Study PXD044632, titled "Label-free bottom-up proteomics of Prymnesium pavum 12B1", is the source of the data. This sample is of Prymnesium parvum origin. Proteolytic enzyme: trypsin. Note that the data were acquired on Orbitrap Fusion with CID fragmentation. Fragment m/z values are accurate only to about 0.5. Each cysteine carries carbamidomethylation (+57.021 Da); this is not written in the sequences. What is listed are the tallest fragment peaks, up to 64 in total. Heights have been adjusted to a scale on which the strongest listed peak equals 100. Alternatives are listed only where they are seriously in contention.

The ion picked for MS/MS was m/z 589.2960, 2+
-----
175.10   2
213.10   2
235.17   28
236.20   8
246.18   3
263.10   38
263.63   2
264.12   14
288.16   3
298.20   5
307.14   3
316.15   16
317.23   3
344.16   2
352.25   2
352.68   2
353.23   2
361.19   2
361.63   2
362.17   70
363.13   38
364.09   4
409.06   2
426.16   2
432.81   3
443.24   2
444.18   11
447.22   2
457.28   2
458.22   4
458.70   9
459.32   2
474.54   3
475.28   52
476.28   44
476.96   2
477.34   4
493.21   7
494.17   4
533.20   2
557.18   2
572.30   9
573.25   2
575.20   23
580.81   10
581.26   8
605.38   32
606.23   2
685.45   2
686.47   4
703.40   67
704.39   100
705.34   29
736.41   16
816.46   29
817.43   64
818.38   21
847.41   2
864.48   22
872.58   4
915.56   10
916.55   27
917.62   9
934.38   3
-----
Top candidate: DFVLPIGECK
Posterior probability: 99%
Calculated monoisotopic mass: 1176.5849 Da
Precursor error: -6.3 ppm
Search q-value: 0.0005
Taxon: Prymnesium parvum
Measured neutral mass: 1176.577 Da
Annotation:
235.17,a(2)
263.10,b(2)
307.14,y(2)
352.25,y(6) 2+
362.17,b(3)
475.28,b(4)
493.21,y(4)
572.30,b(5)
573.25,b(5) 13C
686.47,y(6)-NH3
703.40,y(6)
816.46,y(7)
915.56,y(8)